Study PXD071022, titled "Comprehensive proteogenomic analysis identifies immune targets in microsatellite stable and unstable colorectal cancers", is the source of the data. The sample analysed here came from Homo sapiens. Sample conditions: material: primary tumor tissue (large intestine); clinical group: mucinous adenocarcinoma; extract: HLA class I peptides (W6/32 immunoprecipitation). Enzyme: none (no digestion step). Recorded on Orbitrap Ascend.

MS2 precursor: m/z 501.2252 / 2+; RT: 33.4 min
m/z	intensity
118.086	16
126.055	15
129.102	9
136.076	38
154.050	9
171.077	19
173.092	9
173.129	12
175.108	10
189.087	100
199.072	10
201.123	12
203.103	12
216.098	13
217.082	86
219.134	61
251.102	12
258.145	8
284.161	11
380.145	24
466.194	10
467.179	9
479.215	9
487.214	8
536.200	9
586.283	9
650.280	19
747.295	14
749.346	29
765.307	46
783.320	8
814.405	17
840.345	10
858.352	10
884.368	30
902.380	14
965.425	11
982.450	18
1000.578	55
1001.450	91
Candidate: SEYSSQTTV
Chance of being right: 0.99
Modifications: none; Cleavages seen: 5 of 8; Source protein: Protein patched homolog 1 (PTCH1, Q13635); Position in protein: 1223-1231; Protein's organism: Homo sapiens; Neutral mass: 1000.436 Da
Peaks accounted for:
118.086 → y1
136.076 → imm(Y)
175.108 → internal TT-CO
189.087 → a2
199.072 → b2-H2O
201.123 → y2-H2O
203.103 → internal TT
216.098 → internal SQ
217.082 → b2
219.134 → y2
251.102 → internal YS
380.145 → b3
466.194 → internal YSSQ
467.179 → b4
536.200 → b5-H2O
765.307 → b7-H2O
783.320 → b7
884.368 → b8
1001.450 → prec